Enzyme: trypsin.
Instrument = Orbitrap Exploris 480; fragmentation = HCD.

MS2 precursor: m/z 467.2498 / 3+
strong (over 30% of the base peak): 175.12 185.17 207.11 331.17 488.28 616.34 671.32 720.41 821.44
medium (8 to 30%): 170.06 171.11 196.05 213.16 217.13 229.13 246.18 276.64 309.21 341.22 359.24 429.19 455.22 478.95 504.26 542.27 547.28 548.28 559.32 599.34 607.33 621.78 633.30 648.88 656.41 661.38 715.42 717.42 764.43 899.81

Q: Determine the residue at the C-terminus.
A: Arginine [R].

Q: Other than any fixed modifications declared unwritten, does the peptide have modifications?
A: None.

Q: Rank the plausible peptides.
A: AGHYLELGAEIAR
Reliability: 99%

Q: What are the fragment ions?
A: 175.12 [y_1]; 229.13 [y_2-NH3]; 359.24 [y_3]; 429.19 [b_4]; 488.28 [y_4]; 542.27 [b_5]; 559.32 [y_5]; 616.34 [y_6]; 671.32 [b_6]

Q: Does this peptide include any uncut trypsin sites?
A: Missed sites: 0.